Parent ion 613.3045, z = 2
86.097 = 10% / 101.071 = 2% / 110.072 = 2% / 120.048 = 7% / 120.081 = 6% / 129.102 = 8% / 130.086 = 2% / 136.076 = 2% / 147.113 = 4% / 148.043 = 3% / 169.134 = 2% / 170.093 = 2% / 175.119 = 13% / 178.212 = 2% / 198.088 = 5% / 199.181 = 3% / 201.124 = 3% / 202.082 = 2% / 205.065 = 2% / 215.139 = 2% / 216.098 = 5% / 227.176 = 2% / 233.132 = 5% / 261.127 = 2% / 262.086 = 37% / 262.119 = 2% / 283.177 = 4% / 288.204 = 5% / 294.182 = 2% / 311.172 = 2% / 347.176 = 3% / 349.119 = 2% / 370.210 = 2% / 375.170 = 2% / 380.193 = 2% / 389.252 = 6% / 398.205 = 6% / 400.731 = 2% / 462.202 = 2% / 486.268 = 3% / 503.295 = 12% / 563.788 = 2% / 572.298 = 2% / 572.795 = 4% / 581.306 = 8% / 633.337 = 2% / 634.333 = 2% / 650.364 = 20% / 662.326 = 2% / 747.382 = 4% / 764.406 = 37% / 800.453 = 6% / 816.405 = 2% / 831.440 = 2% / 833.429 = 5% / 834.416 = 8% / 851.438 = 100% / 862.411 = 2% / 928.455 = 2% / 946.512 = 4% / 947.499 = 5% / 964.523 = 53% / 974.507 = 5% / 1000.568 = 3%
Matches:
* GGM[Oxidation]LSNFNTIR (0.99)
Modifications: oxidation on M3; Theoretical neutral mass: 1224.5921 Da; Mass error: +1.9 ppm; Explained intensity: 82%
Peak labels:
86.097 = 10% [immonium L/I] / 101.071 = 2% [none] / 110.072 = 2% [none] / 120.048 = 7% [none] / 120.081 = 6% [immonium F] / 129.102 = 8% [none] / 130.086 = 2% [none] / 136.076 = 2% [none] / 147.113 = 4% [none] / 148.043 = 3% [none] / 169.134 = 2% [none] / 170.093 = 2% [none] / 175.119 = 13% [y1] / 178.212 = 2% [none] / 198.088 = 5% [b3-CH4SO] / 199.181 = 3% [none] / 201.124 = 3% [internal LS] / 202.082 = 2% [internal SN] / 205.065 = 2% [internal GM[Oxidation]] / 215.139 = 2% [internal TI] / 216.098 = 5% [internal NT] / 227.176 = 2% [none] / 233.132 = 5% [internal M[Oxidation]L-CO] / 261.127 = 2% [internal M[Oxidation]L] / 262.086 = 37% [b3] / 262.119 = 2% [internal NF] / 283.177 = 4% [none] / 288.204 = 5% [y2] / 294.182 = 2% [none] / 311.172 = 2% [b4-CH4SO] / 347.176 = 3% [a4] / 349.119 = 2% [none] / 370.210 = 2% [none] / 375.170 = 2% [b4] / 380.193 = 2% [none] / 389.252 = 6% [y3] / 398.205 = 6% [b5-CH4SO] / 400.731 = 2% [none] / 462.202 = 2% [b5] / 486.268 = 3% [y4-NH3] / 503.295 = 12% [y4] / 563.788 = 2% [none] / 572.298 = 2% [none] / 572.795 = 4% [none] / 581.306 = 8% [p-CH4SO^2] / 633.337 = 2% [y5-NH3] / 634.333 = 2% [none] / 650.364 = 20% [y5] / 662.326 = 2% [none] / 747.382 = 4% [y6-NH3] / 764.406 = 37% [y6] / 800.453 = 6% [none] / 816.405 = 2% [none] / 831.440 = 2% [none] / 833.429 = 5% [y7-H2O] / 834.416 = 8% [y7-NH3] / 851.438 = 100% [y7] / 862.411 = 2% [none] / 928.455 = 2% [none] / 946.512 = 4% [y8-H2O] / 947.499 = 5% [y8-NH3] / 964.523 = 53% [y8] / 974.507 = 5% [none] / 1000.568 = 3% [none]

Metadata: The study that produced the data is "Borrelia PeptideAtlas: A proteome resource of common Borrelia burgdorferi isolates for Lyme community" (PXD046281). Species sampled: Borreliella burgdorferi. Conditions of this sample: run type: fraction series; strain: B31-5A4; extract: total proteome, high pH reversed-phase fractionation; fraction: fraction 12.